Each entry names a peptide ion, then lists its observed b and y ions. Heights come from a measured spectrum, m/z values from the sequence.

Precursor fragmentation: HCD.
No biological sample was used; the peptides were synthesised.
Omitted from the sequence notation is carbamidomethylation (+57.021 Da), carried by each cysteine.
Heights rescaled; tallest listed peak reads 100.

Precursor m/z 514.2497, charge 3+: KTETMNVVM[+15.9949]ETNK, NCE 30
mz 147.113, intensity 11, ann y1
mz 230.624, intensity 2, ann b4++
mz 261.156, intensity 9, ann y2
mz 319.644, intensity 3, ann y5++
mz 353.165, intensity 11, ann b6++
mz 359.193, intensity 4, ann b3
mz 362.203, intensity 14, ann y3
mz 369.179, intensity 9, ann y6++
mz 402.700, intensity 4, ann b7++
mz 460.240, intensity 17, ann b4
mz 491.246, intensity 18, ann y4
mz 591.281, intensity 23, ann b5
mz 638.281, intensity 100, ann y5
mz 705.324, intensity 57, ann b6
mz 737.350, intensity 61, ann y6
mz 804.392, intensity 50, ann b7
mz 836.418, intensity 8, ann y7
mz 903.460, intensity 4, ann b8

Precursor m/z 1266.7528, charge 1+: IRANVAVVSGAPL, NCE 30
mz 229.155, intensity 56, ann y2
mz 455.272, intensity 43, ann b4
mz 554.341, intensity 30, ann b5
mz 724.446, intensity 32, ann b7
mz 823.515, intensity 44, ann b8
mz 910.547, intensity 44, ann b9
mz 967.568, intensity 38, ann b10
mz 1038.605, intensity 100, ann b11

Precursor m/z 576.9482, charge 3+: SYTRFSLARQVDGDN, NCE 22
mz 133.061, intensity 34, ann y1
mz 248.088, intensity 4, ann y2
mz 251.103, intensity 4, ann b2
mz 305.109, intensity 3, ann y3
mz 371.680, intensity 2, ann b6++
mz 420.136, intensity 5, ann y4
mz 428.222, intensity 2, ann b7++
mz 463.740, intensity 1, ann b8++
mz 541.791, intensity 5, ann b9++
mz 605.820, intensity 5, ann b10++
mz 655.354, intensity 37, ann b11++
mz 712.868, intensity 31, ann b12++
mz 739.871, intensity 8, ann y13++
mz 741.378, intensity 16, ann b13++
mz 742.352, intensity 4, ann b6
mz 798.892, intensity 100, ann b14++
mz 803.364, intensity 1, ann y7
mz 855.436, intensity 1, ann b7
mz 874.401, intensity 2, ann y8

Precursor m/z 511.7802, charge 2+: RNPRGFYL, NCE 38
mz 132.102, intensity 44, ann y1
mz 262.656, intensity 48, ann b4++
mz 271.151, intensity 52, ann b2
mz 291.167, intensity 17, ann b5++
mz 295.165, intensity 48, ann y2
mz 364.701, intensity 14, ann b6++
mz 368.204, intensity 6, ann b3
mz 446.233, intensity 16, ann b7++
mz 655.356, intensity 8, ann y5
mz 752.409, intensity 100, ann y6
mz 866.452, intensity 55, ann y7

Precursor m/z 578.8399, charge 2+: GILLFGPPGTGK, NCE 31
mz 147.113, intensity 5, ann y1
mz 171.113, intensity 30, ann b2
mz 284.197, intensity 100, ann b3
mz 397.281, intensity 14, ann b4
mz 459.256, intensity 2, ann y5
mz 544.349, intensity 3, ann b5
mz 556.309, intensity 13, ann y6
mz 601.371, intensity 1, ann b6
mz 613.330, intensity 12, ann y7
mz 760.399, intensity 13, ann y8
mz 873.483, intensity 3, ann y9

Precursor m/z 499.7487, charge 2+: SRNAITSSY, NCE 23
mz 182.081, intensity 100, ann y1
mz 269.113, intensity 85, ann y2
mz 322.180, intensity 6, ann b6++
mz 356.145, intensity 23, ann y3
mz 365.696, intensity 6, ann b7++
mz 409.212, intensity 14, ann b8++
mz 429.220, intensity 10, ann b4
mz 457.193, intensity 24, ann y4
mz 542.305, intensity 75, ann b5
mz 643.352, intensity 65, ann b6
mz 730.384, intensity 73, ann b7
mz 817.416, intensity 100, ann b8

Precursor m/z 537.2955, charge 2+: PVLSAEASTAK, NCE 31
mz 147.113, intensity 23, ann y1
mz 197.128, intensity 89, ann b2
mz 218.150, intensity 16, ann y2
mz 310.213, intensity 17, ann b3
mz 319.198, intensity 5, ann y3
mz 397.245, intensity 4, ann b4
mz 406.230, intensity 8, ann y4
mz 439.235, intensity 1, ann y9++
mz 468.282, intensity 1, ann b5
mz 477.267, intensity 11, ann y5
mz 597.324, intensity 2, ann b6
mz 606.309, intensity 9, ann y6
mz 668.361, intensity 1, ann b7
mz 677.346, intensity 17, ann y7
mz 764.378, intensity 57, ann y8
mz 877.463, intensity 100, ann y9
mz 976.531, intensity 18, ann y10

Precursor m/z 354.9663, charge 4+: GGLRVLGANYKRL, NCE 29
mz 115.050, intensity 12, ann b2
mz 132.102, intensity 3, ann y1
mz 192.621, intensity 10, ann b4++
mz 228.134, intensity 2, ann b3
mz 242.156, intensity 6, ann b5++
mz 288.203, intensity 13, ann y2
mz 290.184, intensity 12, ann y4++
mz 327.208, intensity 22, ann b7++
mz 347.206, intensity 27, ann y5++
mz 382.724, intensity 15, ann y6++
mz 384.235, intensity 39, ann b4
mz 397.244, intensity 35, ann y10+++
mz 411.235, intensity 100, ann y7++
mz 416.298, intensity 36, ann y3
mz 434.938, intensity 38, ann y11+++
mz 453.945, intensity 29, ann y12+++
mz 467.777, intensity 21, ann y8++
mz 483.304, intensity 19, ann b5
mz 517.311, intensity 4, ann y9++
mz 579.361, intensity 51, ann y4
mz 595.362, intensity 4, ann y10++
mz 596.388, intensity 12, ann b6
mz 693.404, intensity 34, ann y5
mz 724.446, intensity 7, ann b8
mz 764.441, intensity 4, ann y6
mz 821.463, intensity 14, ann y7

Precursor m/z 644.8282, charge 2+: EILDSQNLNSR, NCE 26
mz 175.119, intensity 8, ann y1
mz 243.134, intensity 44, ann b2
mz 262.151, intensity 13, ann y2
mz 356.218, intensity 6, ann b3
mz 376.194, intensity 27, ann y3
mz 409.709, intensity 7, ann y7++
mz 467.223, intensity 2, ann y8++
mz 471.245, intensity 5, ann b4
mz 489.278, intensity 18, ann y4
mz 523.765, intensity 31, ann y9++
mz 558.277, intensity 4, ann b5
mz 580.307, intensity 4, ann y10++
mz 603.321, intensity 38, ann y5
mz 731.379, intensity 24, ann y6
mz 818.411, intensity 57, ann y7
mz 913.463, intensity 2, ann b8
mz 933.438, intensity 100, ann y8
mz 1046.522, intensity 82, ann y9